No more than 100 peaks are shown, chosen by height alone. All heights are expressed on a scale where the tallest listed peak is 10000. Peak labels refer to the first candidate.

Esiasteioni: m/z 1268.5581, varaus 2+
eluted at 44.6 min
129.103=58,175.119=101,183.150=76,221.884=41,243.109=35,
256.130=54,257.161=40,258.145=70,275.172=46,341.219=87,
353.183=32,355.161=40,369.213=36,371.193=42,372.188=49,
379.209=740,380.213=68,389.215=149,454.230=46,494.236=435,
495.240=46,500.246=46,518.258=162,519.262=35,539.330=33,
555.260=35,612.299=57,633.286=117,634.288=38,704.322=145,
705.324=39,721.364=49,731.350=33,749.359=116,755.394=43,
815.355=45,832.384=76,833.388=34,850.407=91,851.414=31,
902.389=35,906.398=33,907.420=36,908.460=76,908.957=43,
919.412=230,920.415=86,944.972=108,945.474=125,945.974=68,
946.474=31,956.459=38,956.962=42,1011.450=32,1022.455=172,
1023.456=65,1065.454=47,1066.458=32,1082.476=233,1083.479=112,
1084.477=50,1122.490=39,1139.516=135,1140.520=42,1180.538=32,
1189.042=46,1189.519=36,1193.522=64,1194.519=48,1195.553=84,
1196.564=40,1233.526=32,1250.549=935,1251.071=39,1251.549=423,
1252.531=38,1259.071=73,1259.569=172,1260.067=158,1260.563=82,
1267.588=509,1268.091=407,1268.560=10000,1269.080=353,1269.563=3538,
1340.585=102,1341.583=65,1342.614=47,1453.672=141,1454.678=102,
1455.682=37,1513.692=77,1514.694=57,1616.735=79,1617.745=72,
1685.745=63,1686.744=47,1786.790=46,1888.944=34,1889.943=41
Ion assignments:
| m/z | ion |
|---|---|
| 494.236 | int IQDH |
| 1082.476 | y9 |
| 919.412 | y8 |
| 1022.455 | b10 |
| 1259.569 | precursor-17^2 |
| 518.258 | y4 |
| 1260.067 | precursor-17^2 isotope |
| 389.215 | y3 |
| 704.322 | y6 |
| 1453.672 | b14 |
| 633.286 | y5 |
| 749.359 | b7 |
| 1083.479 | y9 isotope |
| 1340.585 | b13 |
| 1454.678 | b14 isotope |
| 850.407 | b8 |
| 341.219 | a4 |
| 920.415 | y8 isotope |
| 1195.553 | y10 |
| 1260.563 | precursor-17^2 2nd isotope |
| 1616.735 | b15 |
| 1513.692 | y13 |
| 832.384 | y7 |
| 1259.071 | precursor-18^2 |
| 1617.745 | b15 isotope |
| 258.145 | y2-17 |
| 1341.583 | b13 isotope |
| 1023.456 | b10 isotope |
| 1193.522 | b12 |
| 1685.745 | y15 |
| 129.103 | y1-18 |
| 612.299 | b6 |
| 1514.694 | y13 isotope |
| 256.130 | b3 |
| 1084.477 | y9 2nd isotope |
| 372.188 | y3-17 |
| 721.364 | a7 |
| 1194.519 | b12 isotope |
| 1065.454 | y9-17 |
| 1686.744 | y15 isotope |
| 495.240 | int IQDH isotope |
| 454.230 | int PIQD |
| 275.172 | y2 |
| 500.246 | y4-18 |
| 1189.042 | y21^2 |
| 1786.790 | y16 |
| 815.355 | y7-17 |
| 1196.564 | y10 isotope |
| 257.161 | y2-18 |
| 705.324 | y6 isotope |
| 634.288 | y5 isotope |
| 1455.682 | b14 2nd isotope |
| 907.420 | b9 |
| 369.213 | b4 |
| 243.109 | int NQ |
| 902.389 | y8-17 |
| 519.262 | y4 isotope |
| 833.388 | y7 isotope |
| 731.350 | b7-18 |
| 1066.458 | y9-17 isotope |
| 851.414 | b8 isotope |
ID: TGPIQDHTGDGNFIYSQADENQK as its M+1 isotope [90%]
Matched intensity: 21%
Backbone bonds with an ion: 18 of 22
Protein match: Neuropilin-1 (NRP1, O14786)

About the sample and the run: The sample was obtained from Homo sapiens. Conditions of this sample: material: kidney tissue; method: LC-MS/MS, Q Exactive HF. Proteins were proteolysed with trypsin. Fragmentation technique: HCD.